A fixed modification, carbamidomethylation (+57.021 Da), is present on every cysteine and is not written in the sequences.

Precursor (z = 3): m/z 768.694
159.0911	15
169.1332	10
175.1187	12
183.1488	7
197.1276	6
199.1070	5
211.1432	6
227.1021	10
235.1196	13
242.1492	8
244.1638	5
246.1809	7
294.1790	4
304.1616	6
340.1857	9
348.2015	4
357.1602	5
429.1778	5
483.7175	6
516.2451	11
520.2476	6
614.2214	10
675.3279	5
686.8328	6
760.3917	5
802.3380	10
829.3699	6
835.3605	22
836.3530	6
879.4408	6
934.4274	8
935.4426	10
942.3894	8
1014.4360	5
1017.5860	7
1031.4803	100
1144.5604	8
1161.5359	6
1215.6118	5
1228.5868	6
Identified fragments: 1031.48 = y8, 835.36 = y6, 159.09 = Imm-W, 175.12 = y1, 516.25 = y8++, 802.34 = b7, 169.13 = int(PV-CO), 1144.56 = y9, 242.15 = b2, 934.43 = y7, 183.15 = int(LP-CO), 197.13 = int(PV), 211.14 = int(LP), 304.16 = y2, 357.16 = int(PVC), 675.33 = y5, 1215.61 = y10
Call: IQCVDGEWTALPVCIEEER 99%
Modified residues: only the fixed ones
Chemical formula: C98H154N26O34S2
Share of listed intensity explained: 61%
Cleavages seen: 10 of 18
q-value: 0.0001

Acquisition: The proteins underwent trypsin digestion.